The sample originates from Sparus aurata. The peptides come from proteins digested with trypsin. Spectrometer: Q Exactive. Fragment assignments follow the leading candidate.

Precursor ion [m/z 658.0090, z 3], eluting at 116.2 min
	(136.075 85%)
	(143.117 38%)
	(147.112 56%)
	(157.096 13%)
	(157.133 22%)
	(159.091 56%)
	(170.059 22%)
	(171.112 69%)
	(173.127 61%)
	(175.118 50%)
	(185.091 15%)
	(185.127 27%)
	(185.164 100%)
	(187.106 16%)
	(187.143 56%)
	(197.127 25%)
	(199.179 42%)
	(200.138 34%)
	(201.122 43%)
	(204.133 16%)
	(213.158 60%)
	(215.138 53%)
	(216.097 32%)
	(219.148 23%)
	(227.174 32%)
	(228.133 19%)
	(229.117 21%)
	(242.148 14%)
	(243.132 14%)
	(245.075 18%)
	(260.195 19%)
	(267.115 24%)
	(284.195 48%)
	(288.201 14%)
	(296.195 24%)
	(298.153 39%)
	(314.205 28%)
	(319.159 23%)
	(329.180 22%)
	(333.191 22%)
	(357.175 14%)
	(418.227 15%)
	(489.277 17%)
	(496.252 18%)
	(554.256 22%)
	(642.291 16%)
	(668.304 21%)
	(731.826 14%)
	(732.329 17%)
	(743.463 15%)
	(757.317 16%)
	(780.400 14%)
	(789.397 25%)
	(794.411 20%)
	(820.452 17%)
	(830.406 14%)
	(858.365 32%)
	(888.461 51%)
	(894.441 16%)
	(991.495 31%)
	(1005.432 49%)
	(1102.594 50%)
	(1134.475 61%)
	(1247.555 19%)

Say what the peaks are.
171.112 -> b2 | 1134.475 -> y9 | 175.118 -> y1 | 1005.432 -> y8 | 284.195 -> b3 | 143.117 -> a2 | 858.365 -> y7 | 329.180 -> int ITN | 1247.555 -> y10 | 732.329 -> y12++ isotope | 642.291 -> y5 | 757.317 -> y6 | 731.826 -> y12++ | 357.175 -> int NIE

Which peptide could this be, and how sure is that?
VALLITNIEFTDESHNR - 0.99

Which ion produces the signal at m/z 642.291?
At m/z 642.291: y5, corresponding to the last 5 residues (ESHNR), charge 1+.